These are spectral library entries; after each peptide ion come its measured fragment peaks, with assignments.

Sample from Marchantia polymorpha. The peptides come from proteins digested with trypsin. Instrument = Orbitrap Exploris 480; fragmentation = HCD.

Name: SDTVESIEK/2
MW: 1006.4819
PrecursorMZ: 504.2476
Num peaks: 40
129.07 15
129.10 64 y1-H2O
130.09 26 y1-NH3
131.08 16
147.11 58 y1
155.12 13
157.06 70
171.11 16
173.13 56 TV-CO internal
175.07 61 a2
175.12 11
183.11 12 TV-H2O internal
199.07 10 DT-H2O internal
201.12 39 TV internal
203.07 74 b2
217.08 15 DT internal
229.12 10 VE internal
258.14 39 y2-H2O
262.14 37
276.15 39 y2
286.10 28 b3-H2O
304.11 25 b3
312.15 10 TVE-H2O internal
330.16 13 TVE internal
357.18 20
389.24 20 y3
399.19 13
415.70 15
433.25 10
451.73 12 y8-H2O 2+
476.27 43 y4
507.25 11
587.30 24 y5-H2O
605.31 100 y5
619.29 10
704.38 56 y6
733.35 10
805.43 51 y7
830.39 46
894.38 34
Estimated confidence: very strong, 99%

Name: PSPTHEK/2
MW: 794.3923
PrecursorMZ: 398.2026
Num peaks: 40
129.10 46 y1-H2O
130.09 22 y1-NH3
136.08 16
147.11 34 y1
157.10 100 a2
169.10 9
172.05 8
185.09 43 b2
212.10 8
219.13 36
235.12 12
239.11 13 TH internal
244.17 22
249.10 7 HE-H2O internal
258.14 18 y2-H2O
267.11 21 HE internal
276.16 9 y2
297.65 7
301.19 8
306.16 17 y5 2+
311.17 13
318.16 9 PTH-H2O internal
336.16 8 PTH internal
338.86 7
377.19 8
395.20 10 y3-H2O
396.15 10
413.21 42 y3
423.20 7 SPTH internal
465.21 17 PTHE internal
493.74 8
514.26 19 y4
530.30 11
539.30 8
552.24 13
609.35 8
611.31 88 y5
657.36 8
680.33 9 y6-H2O
698.35 67 y6
Estimated confidence: very strong, 99%